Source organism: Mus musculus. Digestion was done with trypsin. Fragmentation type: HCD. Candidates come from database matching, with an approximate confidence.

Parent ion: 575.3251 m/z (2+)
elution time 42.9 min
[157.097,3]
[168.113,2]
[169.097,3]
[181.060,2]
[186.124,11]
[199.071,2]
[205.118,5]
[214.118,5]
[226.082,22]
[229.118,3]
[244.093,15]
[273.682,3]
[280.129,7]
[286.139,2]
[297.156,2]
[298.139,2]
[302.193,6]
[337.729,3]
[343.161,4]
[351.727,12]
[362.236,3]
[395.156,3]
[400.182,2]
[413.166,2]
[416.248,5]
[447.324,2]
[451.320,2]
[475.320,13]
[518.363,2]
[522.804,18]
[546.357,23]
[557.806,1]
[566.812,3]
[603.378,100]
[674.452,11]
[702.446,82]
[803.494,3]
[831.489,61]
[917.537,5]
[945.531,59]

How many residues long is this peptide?
9 residues long.

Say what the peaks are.
y2 +VS at 205.118, b1 +[TMTpro]-G at 362.236, b2 +L at 475.320, b3 +A at 546.357, b4 +G at 603.378, b5 +V at 702.446, b6 +E at 831.489, b7 +N at 945.531, a2 at 447.324, a3 at 518.363, a5 at 674.452, a6 at 803.494, a7 at 917.537, prec-NH3++ at 566.812, int. GV at 157.097, int. NV-CO at 186.124, int. NV at 214.118, int. EN-H2O at 226.082, int. VE at 229.118, int. EN at 244.093, int. GVE at 286.139, int. VEN at 343.161, int. GVEN at 400.182

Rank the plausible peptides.
[TMTpro]-GLAGVENVS (confidence 99%)